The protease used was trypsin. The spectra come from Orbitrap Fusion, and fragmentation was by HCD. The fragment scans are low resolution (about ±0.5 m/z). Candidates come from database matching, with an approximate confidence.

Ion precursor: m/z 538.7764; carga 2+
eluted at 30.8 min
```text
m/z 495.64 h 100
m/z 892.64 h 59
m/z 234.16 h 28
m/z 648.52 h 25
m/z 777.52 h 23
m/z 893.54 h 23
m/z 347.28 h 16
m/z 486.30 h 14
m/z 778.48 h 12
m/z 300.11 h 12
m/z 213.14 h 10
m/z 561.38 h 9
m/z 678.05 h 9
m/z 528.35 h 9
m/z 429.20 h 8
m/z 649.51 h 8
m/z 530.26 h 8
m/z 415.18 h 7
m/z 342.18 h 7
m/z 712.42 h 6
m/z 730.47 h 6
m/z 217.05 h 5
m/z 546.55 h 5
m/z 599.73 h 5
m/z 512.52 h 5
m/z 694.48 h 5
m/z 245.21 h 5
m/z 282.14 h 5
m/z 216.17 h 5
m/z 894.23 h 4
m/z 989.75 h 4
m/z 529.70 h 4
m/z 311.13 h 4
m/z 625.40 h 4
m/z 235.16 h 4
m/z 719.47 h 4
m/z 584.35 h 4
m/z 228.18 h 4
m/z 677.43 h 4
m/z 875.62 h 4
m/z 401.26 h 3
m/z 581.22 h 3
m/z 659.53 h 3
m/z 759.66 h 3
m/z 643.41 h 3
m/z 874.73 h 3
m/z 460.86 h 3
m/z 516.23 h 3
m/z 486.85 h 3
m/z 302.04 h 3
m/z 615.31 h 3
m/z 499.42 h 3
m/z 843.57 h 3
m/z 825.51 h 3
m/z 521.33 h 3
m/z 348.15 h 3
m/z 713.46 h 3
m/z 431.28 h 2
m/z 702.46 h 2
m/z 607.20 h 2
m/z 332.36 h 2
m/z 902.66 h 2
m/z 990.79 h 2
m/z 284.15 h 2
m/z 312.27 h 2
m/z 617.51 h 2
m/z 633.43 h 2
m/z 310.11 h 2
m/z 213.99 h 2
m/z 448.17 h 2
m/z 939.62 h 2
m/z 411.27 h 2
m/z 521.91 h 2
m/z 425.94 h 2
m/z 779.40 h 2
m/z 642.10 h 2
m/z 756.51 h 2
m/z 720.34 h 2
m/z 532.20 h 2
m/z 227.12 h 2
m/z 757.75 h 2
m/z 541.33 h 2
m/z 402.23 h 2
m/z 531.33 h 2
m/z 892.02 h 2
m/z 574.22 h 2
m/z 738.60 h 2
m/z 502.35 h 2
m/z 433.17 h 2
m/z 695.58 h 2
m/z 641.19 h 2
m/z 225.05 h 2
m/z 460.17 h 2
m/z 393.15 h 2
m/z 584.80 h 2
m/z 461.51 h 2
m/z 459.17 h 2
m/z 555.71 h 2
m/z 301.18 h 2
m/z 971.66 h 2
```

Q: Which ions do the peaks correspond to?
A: 234.16 = y_2 +SK, 347.28 = y_3 +I, 561.38 = y_5 +TI, 648.52 = y_6 +S, 777.52 = y_7 +E, 892.64 = y_8 +D, 495.64 = y_9++ +P, 300.11 = b_3 +SPD, 429.20 = b_4 +E, 516.23 = b_5 +S, 730.47 = b_7 +TI, 216.17 = y_2-H2O, 486.30 = y_9-H2O++, 282.14 = b_3-H2O, 411.27 = b_4-H2O, 712.42 = b_7-H2O, 825.51 = b_8-H2O, 401.26 = a_4, 649.51 = y_6 13C, 713.46 = b_7-H2O 13C, 778.48 = y_7 13C, 893.54 = y_8 13C

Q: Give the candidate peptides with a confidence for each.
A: {"SPDESTIISK": "99%"}

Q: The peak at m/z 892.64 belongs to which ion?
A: The peak at m/z 892.64 is the ion y_8, which here means the last 8 residues (DESTIISK), charge 1+.

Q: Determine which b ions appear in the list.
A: b3, b4, b5 and b7.

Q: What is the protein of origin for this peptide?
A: Pumilio homolog 6, chloroplastic (APUM6, Q9C5E7), residues 221 to 230 (other genes whose proteins hold it: 4).

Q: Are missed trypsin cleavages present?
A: None.